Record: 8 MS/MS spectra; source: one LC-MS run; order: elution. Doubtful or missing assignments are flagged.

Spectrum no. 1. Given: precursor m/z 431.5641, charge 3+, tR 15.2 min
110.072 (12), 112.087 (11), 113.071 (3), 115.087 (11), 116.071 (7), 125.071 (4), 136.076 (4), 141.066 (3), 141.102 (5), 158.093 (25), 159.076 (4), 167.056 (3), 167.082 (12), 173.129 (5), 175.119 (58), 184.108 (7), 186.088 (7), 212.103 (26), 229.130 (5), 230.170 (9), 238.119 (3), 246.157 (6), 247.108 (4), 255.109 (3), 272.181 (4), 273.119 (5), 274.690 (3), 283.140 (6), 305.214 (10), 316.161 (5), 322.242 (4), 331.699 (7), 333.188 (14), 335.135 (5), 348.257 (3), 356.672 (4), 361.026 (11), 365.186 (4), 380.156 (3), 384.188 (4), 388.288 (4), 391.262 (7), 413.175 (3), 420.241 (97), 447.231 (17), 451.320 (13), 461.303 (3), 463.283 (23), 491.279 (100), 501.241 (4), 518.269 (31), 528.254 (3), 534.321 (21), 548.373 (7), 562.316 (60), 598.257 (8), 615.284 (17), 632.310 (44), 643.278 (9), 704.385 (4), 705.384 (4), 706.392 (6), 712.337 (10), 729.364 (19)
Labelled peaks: 175.119 = y1 +R | 246.157 = y2 +A | 333.188 = y3 +S | 447.231 = y4 +N | 518.269 = y5 +A | 632.310 = y6 +N | 729.364 = y7 +P | 365.186 = y7^2 | 420.241 = b1 +(tmtpro)-D | 491.279 = b2 +A | 562.316 = b3 +A | 158.093 = y1-NH3 | 229.130 = y2-NH3 | 316.161 = y3-NH3 | 501.241 = y5-NH3 | 615.284 = y6-NH3 | 712.337 = y7-NH3 | 356.672 = y7-NH3^2 | 463.283 = a2 | 534.321 = a3 | 141.066 = int(SA-H2O) | 159.076 = int(SA) | 184.108 = int(PN-CO) | 186.088 = int(NA) | 212.103 = int(PN) | 255.109 = int(ANS-H2O) | 273.119 = int(ANS) | 283.140 = int(APN) | 112.087 = immonium R-NH3 | 305.214 = intact tag
Best hit: (tmtpro)-DAAPNANSAR as its M+2 isotope
Probability: 0.99
Lower-ranked matches: none close
Formula: C46[13C]7H88N16[15N]2O19
Bonds covered: 9 of 9

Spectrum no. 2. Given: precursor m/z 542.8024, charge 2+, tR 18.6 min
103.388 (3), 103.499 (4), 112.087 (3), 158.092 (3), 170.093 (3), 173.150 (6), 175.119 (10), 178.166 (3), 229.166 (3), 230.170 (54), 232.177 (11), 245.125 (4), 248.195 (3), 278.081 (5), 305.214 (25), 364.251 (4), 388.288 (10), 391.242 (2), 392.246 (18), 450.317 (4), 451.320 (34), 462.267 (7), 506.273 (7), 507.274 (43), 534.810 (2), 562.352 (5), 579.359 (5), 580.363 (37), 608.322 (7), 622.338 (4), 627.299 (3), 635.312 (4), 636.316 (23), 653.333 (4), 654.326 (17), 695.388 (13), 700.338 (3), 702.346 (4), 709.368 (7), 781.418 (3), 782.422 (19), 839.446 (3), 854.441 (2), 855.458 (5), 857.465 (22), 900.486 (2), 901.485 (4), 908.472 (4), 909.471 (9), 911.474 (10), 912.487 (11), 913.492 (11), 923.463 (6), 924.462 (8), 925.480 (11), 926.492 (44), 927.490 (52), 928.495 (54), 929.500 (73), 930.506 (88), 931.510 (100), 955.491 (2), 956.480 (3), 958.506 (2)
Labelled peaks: 175.119 = y1 +R | 462.267 = y4 +SIS | 392.246 = b1 +(tmtpro)-S | 622.338 = b3 +TE | 709.368 = b4 +S | 158.092 = y1-NH3 | 245.125 = y2-NH3 | 364.251 = a1 | 112.087 = immonium R-NH3 | 305.214 = intact tag
Best hit: (tmtpro)-STESISR as its M+1 isotope
Probability: 0.50
Lower-ranked matches: none close

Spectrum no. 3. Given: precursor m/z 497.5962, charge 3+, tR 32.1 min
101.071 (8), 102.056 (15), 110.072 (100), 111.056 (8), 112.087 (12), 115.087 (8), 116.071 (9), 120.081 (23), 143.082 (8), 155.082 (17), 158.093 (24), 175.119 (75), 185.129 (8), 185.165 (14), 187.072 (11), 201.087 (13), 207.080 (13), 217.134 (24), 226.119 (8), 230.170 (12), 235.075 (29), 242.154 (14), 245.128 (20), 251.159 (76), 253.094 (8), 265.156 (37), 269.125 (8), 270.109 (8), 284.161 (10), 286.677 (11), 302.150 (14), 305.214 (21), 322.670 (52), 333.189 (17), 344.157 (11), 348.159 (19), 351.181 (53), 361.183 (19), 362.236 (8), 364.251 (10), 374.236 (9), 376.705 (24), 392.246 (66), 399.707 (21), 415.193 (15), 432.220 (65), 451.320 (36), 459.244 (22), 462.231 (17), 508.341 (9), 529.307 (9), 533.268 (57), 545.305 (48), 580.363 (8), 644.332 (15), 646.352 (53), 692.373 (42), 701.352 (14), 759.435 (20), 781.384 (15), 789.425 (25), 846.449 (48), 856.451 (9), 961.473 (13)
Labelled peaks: 175.119 = y1 +R | 361.183 = y3 +GE | 432.220 = y4 +A | 545.305 = y5 +I | 692.373 = y6 +F | 789.425 = y7 +P | 846.449 = y8 +G | 961.473 = y9 +D | 392.246 = b1 +(tmtpro)-S | 529.307 = b2 +H | 265.156 = b2^2 | 644.332 = b3 +D | 322.670 = b3^2 | 701.352 = b4 +G | 351.181 = b4^2 | 399.707 = b5^2 +P | 158.093 = y1-NH3 | 344.157 = y3-NH3 | 415.193 = y4-NH3 | 364.251 = a1 | 155.082 = int(GP) | 185.129 = int(IA) | 187.072 = int(GE) | 217.134 = int(PF-CO) | 245.128 = int(PF) | 253.094 = int(HD) | 270.109 = int(DGP) | 302.150 = int(GPF) | 102.056 = immonium E | 110.072 = immonium H | 112.087 = immonium R-NH3 | 120.081 = immonium F | 305.214 = intact tag
Best hit: (tmtpro)-SHDGPFIAGER as its M+1 isotope
Probability: 0.99
Lower-ranked matches: none close
Formula: C59[13C]7H101N17[15N]2O20
Bonds covered: 9 of 10

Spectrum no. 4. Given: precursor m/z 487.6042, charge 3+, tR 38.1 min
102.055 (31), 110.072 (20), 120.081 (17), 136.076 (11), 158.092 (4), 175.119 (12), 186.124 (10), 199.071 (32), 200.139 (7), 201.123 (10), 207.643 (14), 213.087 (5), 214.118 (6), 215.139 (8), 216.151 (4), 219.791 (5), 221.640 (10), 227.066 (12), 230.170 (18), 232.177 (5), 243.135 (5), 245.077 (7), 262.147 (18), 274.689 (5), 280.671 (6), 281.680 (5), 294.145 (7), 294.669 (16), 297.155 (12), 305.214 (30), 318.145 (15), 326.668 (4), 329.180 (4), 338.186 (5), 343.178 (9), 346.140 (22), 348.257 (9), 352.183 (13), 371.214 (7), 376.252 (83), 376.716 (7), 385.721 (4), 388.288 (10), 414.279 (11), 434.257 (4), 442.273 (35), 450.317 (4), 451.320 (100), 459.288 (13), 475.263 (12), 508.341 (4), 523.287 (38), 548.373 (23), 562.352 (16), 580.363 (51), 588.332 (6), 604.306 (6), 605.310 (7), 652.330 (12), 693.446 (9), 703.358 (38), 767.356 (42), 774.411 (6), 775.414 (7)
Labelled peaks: 451.320 = y1 +K(tmtpro) | 580.363 = y2 +E | 693.446 = y3 +L | 376.252 = b1 +(tmtpro)-A | 523.287 = b2 +M(ox) | 652.330 = b3 +E | 767.356 = b4 +D | 562.352 = y2-H2O | 281.680 = y2-H2O^2 | 459.288 = b2-CH4SO | 588.332 = b3-CH4SO | 703.358 = b4-CH4SO | 348.257 = a1 | 102.055 = immonium E | 305.214 = intact tag
Best hit: (tmtpro)-AM(ox)EDLEK(tmtpro) as its M+1 isotope
Probability: 0.99
Lower-ranked matches: none close
Formula: C50[13C]14H108N10[15N]4O21S
Bonds covered: 6 of 6

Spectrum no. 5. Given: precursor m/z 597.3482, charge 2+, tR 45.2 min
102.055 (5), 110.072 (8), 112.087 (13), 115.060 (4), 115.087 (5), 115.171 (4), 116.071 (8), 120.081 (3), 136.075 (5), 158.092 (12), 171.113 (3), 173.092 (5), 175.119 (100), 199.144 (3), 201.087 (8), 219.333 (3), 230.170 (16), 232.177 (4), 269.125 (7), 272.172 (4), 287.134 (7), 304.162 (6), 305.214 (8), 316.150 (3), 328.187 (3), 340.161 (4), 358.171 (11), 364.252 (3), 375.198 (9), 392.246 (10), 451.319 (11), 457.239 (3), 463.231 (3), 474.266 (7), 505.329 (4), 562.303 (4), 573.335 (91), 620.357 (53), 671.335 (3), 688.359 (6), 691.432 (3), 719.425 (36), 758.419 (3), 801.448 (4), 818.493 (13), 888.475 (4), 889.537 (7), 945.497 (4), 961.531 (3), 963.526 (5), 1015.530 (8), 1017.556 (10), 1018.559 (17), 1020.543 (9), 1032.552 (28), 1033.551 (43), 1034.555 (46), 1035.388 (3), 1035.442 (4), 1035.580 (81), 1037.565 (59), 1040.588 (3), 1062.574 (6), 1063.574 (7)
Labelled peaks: 175.119 = y1 +R | 304.162 = y2 +E | 375.198 = y3 +A | 474.266 = y4 +V | 573.335 = y5 +V | 688.359 = y6 +D | 801.448 = y7 +L | 392.246 = b1 +(tmtpro)-S | 505.329 = b2 +L | 620.357 = b3 +D | 719.425 = b4 +V | 818.493 = b5 +V | 889.537 = b6 +A | 158.092 = y1-NH3 | 287.134 = y2-NH3 | 358.171 = y3-NH3 | 457.239 = y4-NH3 | 671.335 = y6-NH3 | 364.252 = a1 | 691.432 = a4 | 171.113 = int(VA) | 173.092 = int(AE-CO) | 199.144 = int(VV) | 201.087 = int(AE) | 328.187 = int(LDV) | 102.055 = immonium E | 112.087 = immonium R-NH3 | 305.214 = intact tag
Best hit: (tmtpro)-SLDVVAER as its M+1 isotope
Probability: 0.99
Lower-ranked matches: none close
Formula: C45[13C]7H90N12[15N]2O17
Bonds covered: 7 of 7

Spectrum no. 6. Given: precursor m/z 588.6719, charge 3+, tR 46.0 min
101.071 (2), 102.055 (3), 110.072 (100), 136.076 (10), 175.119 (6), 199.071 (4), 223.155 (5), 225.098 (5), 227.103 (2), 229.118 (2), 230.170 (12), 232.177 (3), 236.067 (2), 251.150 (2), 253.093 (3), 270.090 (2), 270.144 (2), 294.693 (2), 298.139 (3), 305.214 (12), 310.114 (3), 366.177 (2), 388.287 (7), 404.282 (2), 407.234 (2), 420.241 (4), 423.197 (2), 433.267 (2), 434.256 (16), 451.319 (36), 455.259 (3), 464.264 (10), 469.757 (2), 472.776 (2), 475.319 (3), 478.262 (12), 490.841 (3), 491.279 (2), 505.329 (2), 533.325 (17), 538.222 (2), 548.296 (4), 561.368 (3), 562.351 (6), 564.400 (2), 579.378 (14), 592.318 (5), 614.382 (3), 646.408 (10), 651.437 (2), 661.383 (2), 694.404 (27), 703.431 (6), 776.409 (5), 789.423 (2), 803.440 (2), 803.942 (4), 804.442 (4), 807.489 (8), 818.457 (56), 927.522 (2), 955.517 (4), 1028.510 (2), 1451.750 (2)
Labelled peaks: 451.319 = y1 +K(tmtpro) | 579.378 = y2 +Q | 694.404 = y3 +D | 807.489 = y4 +I | 472.776 = y5^2 +H | 434.256 = b1 +(tmtpro)-E | 533.325 = b2 +V | 646.408 = b3 +L | 703.431 = b4 +G | 818.457 = b5 +D | 955.517 = b6 +H | 478.262 = b6^2 | 592.318 = b8^2 +ID | 561.368 = y2-H2O | 562.351 = y2-NH3 | 927.522 = y5-NH3 | 464.264 = y5-NH3^2 | 505.329 = a2 | 223.155 = int(HI-CO) | 225.098 = int(DH-CO) | 229.118 = int(ID) | 251.150 = int(HI) | 253.093 = int(DH) | 310.114 = int(GDH) | 366.177 = int(DHI) | 423.197 = int(LGDH) | 101.071 = immonium Q | 102.055 = immonium E | 110.072 = immonium H | 305.214 = intact tag
Best hit: (tmtpro)-EVLGDHIDQK(tmtpro) as its M+2 isotope
Probability: 0.99
Lower-ranked matches: none close
Formula: C65[13C]14H130N16[15N]4O24
Bonds covered: 9 of 9

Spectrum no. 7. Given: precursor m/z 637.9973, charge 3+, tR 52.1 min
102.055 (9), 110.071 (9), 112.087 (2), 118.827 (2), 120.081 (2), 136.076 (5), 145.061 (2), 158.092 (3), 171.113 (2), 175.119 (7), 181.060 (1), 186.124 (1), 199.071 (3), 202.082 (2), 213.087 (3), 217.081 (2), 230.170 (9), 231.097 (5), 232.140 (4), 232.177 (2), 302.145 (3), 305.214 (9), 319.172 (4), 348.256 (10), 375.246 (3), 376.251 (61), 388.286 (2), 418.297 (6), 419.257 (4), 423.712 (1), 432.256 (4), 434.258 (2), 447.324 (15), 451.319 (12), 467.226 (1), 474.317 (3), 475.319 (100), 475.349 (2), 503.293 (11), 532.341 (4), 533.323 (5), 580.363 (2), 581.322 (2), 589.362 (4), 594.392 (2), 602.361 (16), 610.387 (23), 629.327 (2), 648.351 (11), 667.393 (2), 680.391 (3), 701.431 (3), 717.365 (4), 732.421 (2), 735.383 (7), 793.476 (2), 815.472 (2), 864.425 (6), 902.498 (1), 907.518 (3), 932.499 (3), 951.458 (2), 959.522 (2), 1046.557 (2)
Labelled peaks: 175.119 = y1 +R | 319.172 = y3 +GS | 432.256 = y4 +L | 503.293 = y5 +A | 602.361 = y6 +V | 701.431 = y7 +V | 815.472 = y8 +N | 902.498 = y9 +S | 959.522 = y10 +G | 1046.557 = y11 +S | 418.297 = b1 +(tmtpro)-I | 533.323 = b2 +D | 648.351 = b3 +D | 735.383 = b4 +S | 864.425 = b5 +E | 951.458 = b6 +S | 158.092 = y1-NH3 | 302.145 = y3-NH3 | 102.055 = immonium E | 112.087 = immonium R-NH3 | 305.214 = intact tag
Best hit: (tmtpro)-IDDSESGSNVVALGSR as its M+2 isotope
Probability: 0.99
Lower-ranked matches: none close
Formula: C72[13C]7H133N21[15N]2O31
Bonds covered: 14 of 15

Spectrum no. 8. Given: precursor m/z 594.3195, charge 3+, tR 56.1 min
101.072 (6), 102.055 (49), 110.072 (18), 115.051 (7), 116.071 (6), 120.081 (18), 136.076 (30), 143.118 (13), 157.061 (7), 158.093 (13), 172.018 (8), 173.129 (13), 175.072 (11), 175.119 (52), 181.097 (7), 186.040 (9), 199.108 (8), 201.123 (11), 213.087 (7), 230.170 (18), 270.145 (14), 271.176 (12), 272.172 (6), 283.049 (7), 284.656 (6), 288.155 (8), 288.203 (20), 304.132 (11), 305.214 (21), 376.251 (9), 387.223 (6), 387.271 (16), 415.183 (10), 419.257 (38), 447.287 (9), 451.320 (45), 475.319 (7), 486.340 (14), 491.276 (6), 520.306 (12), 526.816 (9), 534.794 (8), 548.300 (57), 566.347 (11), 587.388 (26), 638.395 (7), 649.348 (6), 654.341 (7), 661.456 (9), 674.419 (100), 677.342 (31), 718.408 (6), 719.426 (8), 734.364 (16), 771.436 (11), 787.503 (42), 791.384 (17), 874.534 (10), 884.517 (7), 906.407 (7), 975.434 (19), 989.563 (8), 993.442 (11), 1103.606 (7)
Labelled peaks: 175.119 = y1 +R | 288.203 = y2 +L | 387.271 = y3 +V | 486.340 = y4 +V | 587.388 = y5 +T | 674.419 = y6 +S | 787.503 = y7 +I | 874.534 = y8 +S | 989.563 = y9 +N(deam) | 1103.606 = y11 +GG | 419.257 = b1 +(tmtpro)-N | 548.300 = b2 +E | 677.342 = b3 +E | 734.364 = b4 +G | 791.384 = b5 +G | 906.407 = b6 +N(deam) | 993.442 = b7 +S | 158.093 = y1-NH3 | 271.176 = y2-NH3 | 975.434 = b7-H2O | 520.306 = a2 | 649.348 = a3 | 115.051 = int(GG) | 173.129 = int(SI-CO) | 201.123 = int(SI) | 270.145 = int(SIS-H2O) | 288.155 = int(SIS) | 387.223 = int(STVV) | 102.055 = immonium E | 305.214 = intact tag
Best hit: (tmtpro)-NEEGGN(deam)SISTVVLR as its M+1 isotope
Probability: 0.90
Lower-ranked matches: none close
Formula: C68[13C]7H127N19[15N]2O28
Bonds covered: 13 of 13
Protein: T-complex protein 1 subunit theta (CCT8, Q94K05)
Protein positions: 368-381

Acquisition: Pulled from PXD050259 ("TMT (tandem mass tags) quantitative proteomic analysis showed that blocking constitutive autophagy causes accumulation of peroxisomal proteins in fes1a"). The sample analysed here came from Arabidopsis thaliana. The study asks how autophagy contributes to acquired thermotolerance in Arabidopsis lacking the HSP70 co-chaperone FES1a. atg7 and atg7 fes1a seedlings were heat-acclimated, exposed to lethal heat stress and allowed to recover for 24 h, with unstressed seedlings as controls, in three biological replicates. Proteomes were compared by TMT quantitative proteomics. Digestion was done with trypsin. Acquisition details: instrument Q Exactive HF, fragmentation HCD.